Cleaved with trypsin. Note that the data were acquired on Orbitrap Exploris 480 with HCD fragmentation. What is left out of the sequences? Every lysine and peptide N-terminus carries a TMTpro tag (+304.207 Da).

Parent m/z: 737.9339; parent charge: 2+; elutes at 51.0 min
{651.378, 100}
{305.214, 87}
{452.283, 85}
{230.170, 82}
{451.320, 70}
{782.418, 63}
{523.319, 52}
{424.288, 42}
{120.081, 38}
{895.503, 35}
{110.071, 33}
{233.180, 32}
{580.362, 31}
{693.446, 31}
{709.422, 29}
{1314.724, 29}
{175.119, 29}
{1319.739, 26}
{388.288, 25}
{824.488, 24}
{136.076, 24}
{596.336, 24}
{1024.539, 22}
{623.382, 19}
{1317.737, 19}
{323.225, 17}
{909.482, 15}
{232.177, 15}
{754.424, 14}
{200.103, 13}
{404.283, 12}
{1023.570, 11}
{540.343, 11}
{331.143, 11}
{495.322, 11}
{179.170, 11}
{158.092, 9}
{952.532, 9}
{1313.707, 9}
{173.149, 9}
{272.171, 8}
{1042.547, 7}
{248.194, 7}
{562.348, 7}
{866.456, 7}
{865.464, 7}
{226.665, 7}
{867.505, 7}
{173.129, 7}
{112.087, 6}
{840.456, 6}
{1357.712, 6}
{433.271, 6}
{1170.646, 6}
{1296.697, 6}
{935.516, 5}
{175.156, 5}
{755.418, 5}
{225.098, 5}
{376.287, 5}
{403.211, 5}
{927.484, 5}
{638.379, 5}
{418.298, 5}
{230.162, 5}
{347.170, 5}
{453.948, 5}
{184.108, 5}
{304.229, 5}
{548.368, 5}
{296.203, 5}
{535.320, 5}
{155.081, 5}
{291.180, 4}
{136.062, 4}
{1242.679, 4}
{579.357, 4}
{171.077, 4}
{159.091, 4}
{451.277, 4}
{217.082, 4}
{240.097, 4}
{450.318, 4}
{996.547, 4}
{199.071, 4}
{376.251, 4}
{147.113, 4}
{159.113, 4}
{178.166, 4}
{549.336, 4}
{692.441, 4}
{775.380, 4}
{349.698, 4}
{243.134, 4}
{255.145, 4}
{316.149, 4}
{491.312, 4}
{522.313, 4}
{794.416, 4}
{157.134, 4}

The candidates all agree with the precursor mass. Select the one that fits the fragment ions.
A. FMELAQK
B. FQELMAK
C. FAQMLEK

The answer is C, FAQMLEK.

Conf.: 0.99
Peak assignments: y1 at 451.320 | y2 at 580.362 | y3 at 693.446 | y4 at 824.488 | b1 at 452.283 | b2 at 523.319 | b3 at 651.378 | b4 at 782.418 | b5 at 895.503 | b6 at 1024.539 | y2-H2O at 562.348 | y5-NH3 at 935.516 | a1 at 424.288 | a2 at 495.322 | a3 at 623.382 | a4 at 754.424 | a5 at 867.505 | a6 at 996.547 | int AQ at 200.103 | int LE at 243.134 | int AQM at 331.143 | immonium F at 120.081 | intact tag at 305.214